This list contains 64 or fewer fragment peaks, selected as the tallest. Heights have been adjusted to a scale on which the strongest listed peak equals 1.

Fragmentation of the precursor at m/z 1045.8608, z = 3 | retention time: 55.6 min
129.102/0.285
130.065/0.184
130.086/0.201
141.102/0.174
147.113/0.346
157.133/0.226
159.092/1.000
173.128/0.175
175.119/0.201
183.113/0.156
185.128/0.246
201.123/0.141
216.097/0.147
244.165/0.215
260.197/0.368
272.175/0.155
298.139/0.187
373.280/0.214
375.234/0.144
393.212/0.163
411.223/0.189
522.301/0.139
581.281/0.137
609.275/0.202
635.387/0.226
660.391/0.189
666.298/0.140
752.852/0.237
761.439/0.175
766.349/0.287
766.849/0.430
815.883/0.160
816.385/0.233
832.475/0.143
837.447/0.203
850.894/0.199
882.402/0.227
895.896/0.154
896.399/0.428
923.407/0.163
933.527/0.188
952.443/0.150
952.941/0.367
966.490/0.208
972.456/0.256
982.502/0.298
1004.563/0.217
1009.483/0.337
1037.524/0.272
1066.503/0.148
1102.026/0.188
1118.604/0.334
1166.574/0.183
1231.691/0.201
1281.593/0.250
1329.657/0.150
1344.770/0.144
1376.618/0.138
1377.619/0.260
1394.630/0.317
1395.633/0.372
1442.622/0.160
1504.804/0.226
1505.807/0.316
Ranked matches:
1) LWGDHGQEALESAHVC(+57.02)LINATATGTEILK as its M+1 isotope	90%
Cleavages seen: 17 of 28
Protein match: NEDD8-activating enzyme E1 regulatory subunit (NAE1, Q13564)
Position in protein: 19-47
Peak identities:
m/z 129.102: y1-H2O
m/z 130.086: y1-NH3
m/z 147.113: y1
m/z 157.133: internal AL-CO
m/z 159.092: imm W
m/z 185.128: internal AL
m/z 260.197: y2
m/z 272.175: a2
m/z 373.280: y3
m/z 581.281: a5
m/z 609.275: b5
m/z 660.391: y6
m/z 666.298: b6
m/z 761.439: y7
m/z 766.349: b14^2+
m/z 766.849: b14^2+ 13C
m/z 815.883: b15^2+
m/z 816.385: b15^2+ 13C
m/z 832.475: y8
m/z 895.896: b16^2+
m/z 896.399: b16^2+ 13C
m/z 923.407: b8
m/z 933.527: y9
m/z 952.443: b17^2+
m/z 952.941: b17^2+ 13C
m/z 1004.563: y10
m/z 1118.604: y11
m/z 1231.691: y12
m/z 1344.770: y13
m/z 1376.618: b13-H2O
m/z 1377.619: b13-H2O 13C
m/z 1394.630: b13
m/z 1395.633: b13 13C
m/z 1504.804: y14
m/z 1505.807: y14 13C

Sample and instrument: Sample source (organism): Homo sapiens. Sample conditions: clinical group: histologically normal; time: fetal; material: heart; extract: basic reversed-phase peptide fractionation; method: basic reversed-phase fractionation, LTQ Orbitrap Elite; fraction: 21. Proteolytic enzyme: trypsin. Fragmentation was carried out by HCD.